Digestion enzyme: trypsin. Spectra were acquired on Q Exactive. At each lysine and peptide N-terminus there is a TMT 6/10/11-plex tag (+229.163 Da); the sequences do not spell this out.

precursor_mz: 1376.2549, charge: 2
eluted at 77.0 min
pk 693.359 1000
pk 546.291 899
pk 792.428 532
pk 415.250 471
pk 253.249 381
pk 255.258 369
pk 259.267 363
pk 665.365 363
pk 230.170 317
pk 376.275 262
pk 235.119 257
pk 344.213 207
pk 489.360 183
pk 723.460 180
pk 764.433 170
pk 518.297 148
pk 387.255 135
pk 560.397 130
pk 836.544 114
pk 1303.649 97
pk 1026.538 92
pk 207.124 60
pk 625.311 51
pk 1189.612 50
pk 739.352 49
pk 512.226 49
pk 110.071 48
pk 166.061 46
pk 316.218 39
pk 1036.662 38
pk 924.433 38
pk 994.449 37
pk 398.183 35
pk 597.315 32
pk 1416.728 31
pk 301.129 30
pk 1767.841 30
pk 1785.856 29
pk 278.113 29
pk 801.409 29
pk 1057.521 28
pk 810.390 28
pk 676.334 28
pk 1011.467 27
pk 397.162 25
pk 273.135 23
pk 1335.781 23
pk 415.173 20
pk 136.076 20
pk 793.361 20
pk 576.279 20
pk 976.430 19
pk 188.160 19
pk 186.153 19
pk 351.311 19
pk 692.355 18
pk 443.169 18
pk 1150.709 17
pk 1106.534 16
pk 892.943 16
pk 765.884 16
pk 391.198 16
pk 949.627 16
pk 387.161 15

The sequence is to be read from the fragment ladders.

The precursor appears at m/z 1376.2549 with charge 2+; its neutral mass is 2750.495 Da.

Beginning at water plus a proton (19.018), read the y ions from the C-terminus:
y1 376.275: +357.257 = K(+229.16)
y2 489.360: +113.085 = L/I
y3 560.397: +71.037 = A
y4 723.460: +163.063 = Y
y5 836.544: +113.084 = L/I
y6 949.627: +113.083 = L/I
y7 1036.662: +87.035 = S
y8 1150.709: +114.047 = N
y10 1335.781: +185.072 = a gap consistent with A + N, or G + Q
What is left from the last y ion to MH+: 1415.72 = an unassigned stretch

Start at 1.007 (a proton) and follow the b series from the N-terminus:
b1 344.213: +343.206 = N with the terminal +229.16
b2 415.250: +71.037 = A
b3 546.291: +131.041 = M
b4 693.359: +147.068 = F
b5 792.428: +99.069 = V
b7 1026.538: +234.110 = a gap consistent with A + Y, or F + S, or H + P
b8 1189.612: +163.074 = Y
b9 1303.649: +114.037 = N
b10 1416.728: +113.079 = L/I

The steps fix NAMFV[234.110 Da]YNL[185.072 Da]NSLLYALK, where a mass stands for residues that they leave open. L is written for L/I.

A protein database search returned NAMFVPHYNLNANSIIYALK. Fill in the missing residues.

The gap of 234.110 is PH, calculated 234.112.
The gap of 185.072 is NA, calculated 185.080.
Calculated mass 2750.498 Da; observed 2750.495 Da.

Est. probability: 0.99
Peak identities: {"110.07": "imm H", "136.08": "imm Y", "207.12": "int PH-CO", "230.17": "intact tag", "235.12": "int PH", "273.14": "int HY-CO", "278.11": "int YN", "301.13": "int HY", "316.22": "a1", "344.21": "b1", "376.28": "y1", "387.16": "int NANS", "387.26": "a2", "391.20": "int YNL", "398.18": "int PHY", "415.17": "int HYN", "415.25": "b2", "489.36": "y2", "512.23": "int PHYN", "518.30": "a3", "546.29": "b3", "560.40": "y3", "625.31": "int PHYNL", "665.37": "a4", "676.33": "b4-NH3", "693.36": "b4", "723.46": "y4", "739.35": "int PHYNLN", "764.43": "a5", "765.88": "b11^2", "792.43": "b5", "801.41": "b12^2", "836.54": "y5", "892.94": "b14-H2O^2", "949.63": "y6", "1026.54": "b7", "1036.66": "y7", "1150.71": "y8", "1189.61": "b8", "1303.65": "b9", "1335.78": "y10", "1416.73": "b10", "1785.86": "b14-NH3"}